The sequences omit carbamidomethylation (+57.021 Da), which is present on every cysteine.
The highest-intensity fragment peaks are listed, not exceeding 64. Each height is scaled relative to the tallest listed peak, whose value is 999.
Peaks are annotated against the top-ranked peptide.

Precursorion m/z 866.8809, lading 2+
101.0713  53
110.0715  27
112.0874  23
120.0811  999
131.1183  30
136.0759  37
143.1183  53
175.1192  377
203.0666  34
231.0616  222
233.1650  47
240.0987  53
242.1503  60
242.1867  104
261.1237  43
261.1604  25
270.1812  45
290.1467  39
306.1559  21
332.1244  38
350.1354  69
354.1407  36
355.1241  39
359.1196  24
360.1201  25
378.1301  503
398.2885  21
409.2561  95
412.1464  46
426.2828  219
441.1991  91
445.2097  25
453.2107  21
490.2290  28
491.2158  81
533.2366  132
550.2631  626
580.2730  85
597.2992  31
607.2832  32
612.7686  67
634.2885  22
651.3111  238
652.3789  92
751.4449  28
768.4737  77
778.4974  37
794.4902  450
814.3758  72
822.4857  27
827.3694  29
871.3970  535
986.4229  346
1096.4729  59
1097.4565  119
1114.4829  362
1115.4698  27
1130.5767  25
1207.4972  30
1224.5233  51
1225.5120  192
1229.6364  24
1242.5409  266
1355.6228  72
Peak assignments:
- y1, 175.1192
- y2, 290.1467
- y3, 453.2107
- y4, 550.2631
- y5, 651.3111
- y6, 814.3758
- y7, 871.3970
- y8, 986.4229
- y9, 1114.4829
- y10, 1242.5409
- y11, 1355.6228
- b2, 231.0616
- b3, 378.1301
- b4, 491.2158
- y4-NH3, 533.2366
- y5-NH3, 634.2885
- y9-H2O, 1096.4729
- y9-NH3, 1097.4565
- y10-H2O, 1224.5233
- y10-NH3, 1225.5120
- y10-H2O++, 612.7686
- b3-H2O, 360.1201
- a2, 203.0666
- a3, 350.1354
- internal FL-CO, 233.1650
- internal LQ, 242.1503
- internal PY, 261.1237
- internal FL, 261.1604
- Imm-Q, 101.0713
- Imm-R-NH3, 112.0874
- Imm-F, 120.0811
- Imm-Y, 136.0759
Likeliest peptide: DDFLQQN[Deamidated]GYTPYDR
Estimated probability: 0.99
Competing matches: none in contention
Modified residues: deamidation on N7 | Monoisotopic mass: 1731.7376 Da | Cleavages seen: 12 of 13 | Protein match: V-type proton ATPase catalytic subunit A (ATP6V1A, P38606) | Residues: 517-530 | Taxon: Homo sapiens | Neutral mass: 1731.747 Da | Order not fixed by the main ion series: none

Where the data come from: Source species: Homo sapiens. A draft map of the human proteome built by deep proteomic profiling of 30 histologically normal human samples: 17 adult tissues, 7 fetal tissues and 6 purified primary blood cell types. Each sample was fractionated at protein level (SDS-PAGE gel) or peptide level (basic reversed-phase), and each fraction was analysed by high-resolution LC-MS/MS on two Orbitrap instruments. Conditions of this sample: clinical group: histologically normal; time: adult; material: kidney; extract: basic reversed-phase peptide fractionation; method: basic reversed-phase fractionation, LTQ Orbitrap Velos; fraction: 23. Digestion of the proteins employed trypsin. Fragmentation: HCD.